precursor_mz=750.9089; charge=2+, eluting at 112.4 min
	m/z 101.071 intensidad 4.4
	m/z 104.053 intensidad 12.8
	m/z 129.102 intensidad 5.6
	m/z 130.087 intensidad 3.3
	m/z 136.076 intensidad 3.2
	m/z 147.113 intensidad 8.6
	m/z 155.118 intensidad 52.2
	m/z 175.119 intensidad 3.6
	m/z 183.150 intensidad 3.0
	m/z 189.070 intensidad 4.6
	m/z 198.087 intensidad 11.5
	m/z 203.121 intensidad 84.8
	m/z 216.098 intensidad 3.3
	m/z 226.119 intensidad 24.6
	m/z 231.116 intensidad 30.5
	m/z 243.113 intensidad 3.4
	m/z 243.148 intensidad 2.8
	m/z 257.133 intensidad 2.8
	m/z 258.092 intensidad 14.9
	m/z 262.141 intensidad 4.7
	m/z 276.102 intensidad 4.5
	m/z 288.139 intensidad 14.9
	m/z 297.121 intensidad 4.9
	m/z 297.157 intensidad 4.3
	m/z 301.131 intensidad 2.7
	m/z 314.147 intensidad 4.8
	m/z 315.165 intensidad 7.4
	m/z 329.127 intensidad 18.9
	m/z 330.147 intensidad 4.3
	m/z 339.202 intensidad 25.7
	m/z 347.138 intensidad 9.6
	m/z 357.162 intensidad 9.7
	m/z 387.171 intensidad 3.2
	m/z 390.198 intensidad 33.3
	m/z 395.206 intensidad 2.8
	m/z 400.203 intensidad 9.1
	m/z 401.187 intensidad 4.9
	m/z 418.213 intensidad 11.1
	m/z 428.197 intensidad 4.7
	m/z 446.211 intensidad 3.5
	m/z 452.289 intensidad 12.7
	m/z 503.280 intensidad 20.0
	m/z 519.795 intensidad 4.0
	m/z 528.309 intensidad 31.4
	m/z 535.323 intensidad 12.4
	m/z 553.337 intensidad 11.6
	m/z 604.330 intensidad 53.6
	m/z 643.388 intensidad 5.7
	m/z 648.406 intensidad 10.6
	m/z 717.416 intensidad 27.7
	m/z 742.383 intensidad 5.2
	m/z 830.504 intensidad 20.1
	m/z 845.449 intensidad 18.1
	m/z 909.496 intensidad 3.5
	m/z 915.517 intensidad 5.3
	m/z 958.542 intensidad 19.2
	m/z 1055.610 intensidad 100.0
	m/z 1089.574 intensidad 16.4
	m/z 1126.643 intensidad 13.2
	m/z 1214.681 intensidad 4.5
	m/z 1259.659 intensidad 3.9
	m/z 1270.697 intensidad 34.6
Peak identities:
m/z 101.07: imm(Q)
m/z 104.05: imm(M)
m/z 129.10: y1-H2O
m/z 130.09: y1-NH3
m/z 147.11: y1
m/z 189.07: internal MG
m/z 198.09: internal GSA-H2O
m/z 203.12: a2
m/z 216.10: internal GSA
m/z 226.12: internal PQ
m/z 231.12: b2
m/z 258.09: internal MGS-H2O
m/z 262.14: y2
m/z 276.10: internal MGS
m/z 288.14: b3
m/z 297.16: internal APQ
m/z 315.17: y3-H2O
m/z 339.20: internal PQL
m/z 347.14: internal MGSA
m/z 357.16: b4-H2O
m/z 390.20: y4
m/z 418.21: a5
m/z 428.20: b5-H2O
m/z 446.21: b5
m/z 452.29: internal PQLI
m/z 503.28: y5
m/z 519.80: y10-NH3²⁺
m/z 528.31: y10²⁺
m/z 553.34: internal PQLIT
m/z 604.33: y6
m/z 717.42: y7
m/z 742.38: prec-NH3²⁺
m/z 830.50: y8
m/z 958.54: y9
m/z 1055.61: y10
m/z 1126.64: y11
m/z 1270.70: y13
Interpretation: VMGSAPQLITIGADK
Estimated probability: 99%
Modifications: none | Formula: C65H113N17O21S | Theoretical neutral mass: 1499.8018 Da | Error: +1.0 ppm

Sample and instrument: The peptides come from proteins digested with trypsin. Analysis was carried out on Q Exactive.